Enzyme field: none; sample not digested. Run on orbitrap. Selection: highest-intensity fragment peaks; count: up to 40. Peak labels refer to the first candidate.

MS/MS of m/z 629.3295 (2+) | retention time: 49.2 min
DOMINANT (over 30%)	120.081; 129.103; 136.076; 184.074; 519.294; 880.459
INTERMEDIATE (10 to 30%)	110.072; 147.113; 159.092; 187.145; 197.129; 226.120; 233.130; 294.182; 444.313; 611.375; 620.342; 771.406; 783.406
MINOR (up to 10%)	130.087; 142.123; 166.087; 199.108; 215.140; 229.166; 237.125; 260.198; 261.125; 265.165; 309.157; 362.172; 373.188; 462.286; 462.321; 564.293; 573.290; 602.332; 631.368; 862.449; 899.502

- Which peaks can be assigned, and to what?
  y1 147.113
y2 294.182
y4 519.294
y5 620.342
y6 783.406
y7 880.459
b2 215.140
y1-H2O 129.103
y1-NH3 130.087
y5-H2O 602.332
y7-H2O 862.449
b2-H2O 197.129
a2 187.145
TP internal 199.108
PQ internal 226.120
YP-CO internal 233.130
YP internal 261.125
TYP internal 362.172
PQF internal 373.188
imm(F) 120.081
imm(Y) 136.076

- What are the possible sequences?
  ITYPYTPQFK
Confidence: almost certain, 99%

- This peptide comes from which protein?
  NFAT activation molecule 1 (NFAM1, Q8NET5), residues 67 to 76.

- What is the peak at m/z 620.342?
  m/z 620.342, ion y5, the last 5 residues (TPQFK), charge 1+.

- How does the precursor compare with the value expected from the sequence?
  The theoretical m/z is 629.3293, which gives an error of +0.3 ppm.